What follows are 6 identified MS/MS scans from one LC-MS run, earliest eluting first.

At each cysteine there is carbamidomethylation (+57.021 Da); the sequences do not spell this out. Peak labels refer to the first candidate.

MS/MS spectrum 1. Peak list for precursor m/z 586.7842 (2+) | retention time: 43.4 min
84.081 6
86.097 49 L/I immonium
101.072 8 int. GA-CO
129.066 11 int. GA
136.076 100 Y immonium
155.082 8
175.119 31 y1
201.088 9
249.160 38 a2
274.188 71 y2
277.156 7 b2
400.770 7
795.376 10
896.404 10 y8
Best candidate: LYTGADYDVR - probable
Observed mass: 1171.554 Da
Residues whose order the peaks leave open: L1-Y2, T3-D8

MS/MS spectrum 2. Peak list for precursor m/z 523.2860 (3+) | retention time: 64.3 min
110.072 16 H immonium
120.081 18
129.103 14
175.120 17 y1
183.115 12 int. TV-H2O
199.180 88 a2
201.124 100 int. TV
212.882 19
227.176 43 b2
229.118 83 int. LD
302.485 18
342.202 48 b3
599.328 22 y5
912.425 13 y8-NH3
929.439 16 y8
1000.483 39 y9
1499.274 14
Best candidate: LLDILANSEHTVSR - probable
Observed mass: 1566.836 Da
Residues whose order the peaks leave open: N7-E9, H10-S13

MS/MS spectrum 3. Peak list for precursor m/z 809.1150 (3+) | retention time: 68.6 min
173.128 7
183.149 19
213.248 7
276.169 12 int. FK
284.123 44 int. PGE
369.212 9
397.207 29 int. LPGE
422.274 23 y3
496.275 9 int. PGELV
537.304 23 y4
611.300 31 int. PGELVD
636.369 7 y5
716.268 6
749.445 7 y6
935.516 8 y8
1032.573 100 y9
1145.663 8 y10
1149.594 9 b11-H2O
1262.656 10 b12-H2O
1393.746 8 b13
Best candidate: KVTVVDHADTTLLPGELVDFKK - probable
Observed mass: 2424.323 Da
Residues whose order the peaks leave open: K1-L12, G15-E16, F20-K22

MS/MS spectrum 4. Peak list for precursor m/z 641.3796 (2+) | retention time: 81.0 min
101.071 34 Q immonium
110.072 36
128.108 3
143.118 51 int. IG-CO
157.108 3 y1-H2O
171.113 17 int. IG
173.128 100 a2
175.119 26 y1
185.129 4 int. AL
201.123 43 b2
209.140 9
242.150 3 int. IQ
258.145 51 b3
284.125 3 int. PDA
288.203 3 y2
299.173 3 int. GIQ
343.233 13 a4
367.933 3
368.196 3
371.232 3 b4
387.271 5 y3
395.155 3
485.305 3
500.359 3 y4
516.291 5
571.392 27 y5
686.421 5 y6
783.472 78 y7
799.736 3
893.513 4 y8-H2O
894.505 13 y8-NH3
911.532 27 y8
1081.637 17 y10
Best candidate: SIGIQPDALVLR - secure
Observed mass: 1280.745 Da
Residues whose order the peaks leave open: S1-I2

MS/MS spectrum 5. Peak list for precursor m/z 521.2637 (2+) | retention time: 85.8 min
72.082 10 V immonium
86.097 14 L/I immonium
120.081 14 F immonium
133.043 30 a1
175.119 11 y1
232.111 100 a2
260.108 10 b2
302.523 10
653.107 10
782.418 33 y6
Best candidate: CVFELFAR - probable
Observed mass: 1040.513 Da
Residues whose order the peaks leave open: C1-V2, F3-A7

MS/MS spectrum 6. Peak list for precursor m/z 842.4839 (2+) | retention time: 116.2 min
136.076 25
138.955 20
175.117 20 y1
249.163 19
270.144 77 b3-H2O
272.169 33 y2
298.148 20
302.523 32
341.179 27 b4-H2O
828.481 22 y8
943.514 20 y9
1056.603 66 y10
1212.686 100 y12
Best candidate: STVALGVLDALSLATPR - probable
Observed mass: 1682.953 Da
Residues whose order the peaks leave open: S1-L5, G6-V7, A10-T15

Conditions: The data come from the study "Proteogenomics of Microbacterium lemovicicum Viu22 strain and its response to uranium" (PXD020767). The sample was taken from Microbacterium sp. LEw-1055. Recorded for this sample: strain: Viu22. Digest: trypsin. Acquisition was done on Q Exactive HF.